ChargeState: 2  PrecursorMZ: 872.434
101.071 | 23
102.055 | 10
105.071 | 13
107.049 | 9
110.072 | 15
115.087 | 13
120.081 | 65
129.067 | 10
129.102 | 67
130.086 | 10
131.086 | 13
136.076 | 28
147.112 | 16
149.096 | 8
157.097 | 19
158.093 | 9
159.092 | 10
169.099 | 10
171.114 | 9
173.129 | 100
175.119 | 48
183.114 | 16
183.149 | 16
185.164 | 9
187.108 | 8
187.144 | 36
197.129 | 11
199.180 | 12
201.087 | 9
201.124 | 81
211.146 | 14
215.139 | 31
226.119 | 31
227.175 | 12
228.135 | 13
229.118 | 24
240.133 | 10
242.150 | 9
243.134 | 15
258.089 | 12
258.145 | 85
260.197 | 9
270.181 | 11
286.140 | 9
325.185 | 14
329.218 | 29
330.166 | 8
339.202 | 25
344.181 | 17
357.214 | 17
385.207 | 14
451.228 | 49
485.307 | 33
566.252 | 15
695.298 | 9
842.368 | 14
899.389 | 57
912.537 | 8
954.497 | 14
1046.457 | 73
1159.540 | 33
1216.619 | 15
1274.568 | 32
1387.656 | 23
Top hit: SIGVLDIFGFEDFER (confidence 99%)
Modifications: none; Backbone bonds with an ion: 12 of 14; Taxon: Homo sapiens; Measured neutral mass: 1742.853 Da; Order taken from the database: S1-I2, F13-E14
Fragment matches: y(1) (175.119); y(3) (451.228); y(4) (566.252); y(5) (695.298); y(6) (842.368); y(7) (899.389); y(8) (1046.457); y(9) (1159.540); y(10) (1274.568); y(11) (1387.656); b(2) (201.124); b(3) (258.145); b(4) (357.214); y(1)-NH3 (158.093); b(2)-H2O (183.114); b(3)-H2O (240.133); b(4)-H2O (339.202); a(2) (173.129); a(4) (329.218); int(GV-CO) (129.102); int(GV) (157.097); int(IG) (171.114); int(LD) (229.118); int(IGV) (270.181); int(GVLD) (385.207); immonium E (102.055); immonium F (120.081)

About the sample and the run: Sample organism: Homo sapiens. The study maps proteome changes in primary human peripheral blood mononuclear cells upon inflammatory stimulation and subsequent dexamethasone treatment. This dataset holds the cytoplasmic protein fraction of untreated control cells from three donors, each analysed as four subsamples with two runs each. Conditions of this sample: material: peripheral blood mononuclear cells; treatment: untreated control; extract: cytoplasmic proteins; method: LC-MS/MS, Q Exactive. For these spectra the fragmentation method was HCD.